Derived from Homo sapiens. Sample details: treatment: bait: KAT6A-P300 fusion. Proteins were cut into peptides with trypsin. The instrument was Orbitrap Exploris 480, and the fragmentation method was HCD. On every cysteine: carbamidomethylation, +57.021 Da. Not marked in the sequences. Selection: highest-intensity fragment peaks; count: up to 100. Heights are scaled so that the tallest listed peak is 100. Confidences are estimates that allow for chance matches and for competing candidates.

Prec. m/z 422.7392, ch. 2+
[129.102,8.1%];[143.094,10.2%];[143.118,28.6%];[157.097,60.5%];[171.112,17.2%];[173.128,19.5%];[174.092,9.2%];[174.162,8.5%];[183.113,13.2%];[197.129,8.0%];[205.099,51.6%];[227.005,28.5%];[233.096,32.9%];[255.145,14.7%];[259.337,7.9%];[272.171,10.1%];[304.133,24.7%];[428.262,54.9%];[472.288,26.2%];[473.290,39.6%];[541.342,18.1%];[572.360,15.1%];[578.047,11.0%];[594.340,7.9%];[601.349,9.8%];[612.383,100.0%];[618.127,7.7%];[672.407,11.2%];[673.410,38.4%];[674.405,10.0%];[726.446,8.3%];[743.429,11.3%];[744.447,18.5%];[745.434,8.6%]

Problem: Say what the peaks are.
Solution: {"428.262": "y4", "541.342": "y5 +L", "612.383": "y6 +A", "743.429": "y7 +M", "233.096": "b2 +TM", "304.133": "b3 +A", "205.099": "a2"}

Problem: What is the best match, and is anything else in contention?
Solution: TMALPVGR
Conf.: 99%

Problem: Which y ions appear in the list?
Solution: y4, y5, y6 and y7.

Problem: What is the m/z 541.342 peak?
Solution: The ion observed at m/z 541.342 is y5. It represents the last 5 residues (LPVGR), charge 1+.

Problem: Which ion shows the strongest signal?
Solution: For m/z 612.383, the assignment is y6: the last 6 residues (ALPVGR), charge 1+.

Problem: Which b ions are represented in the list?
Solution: b2 and b3.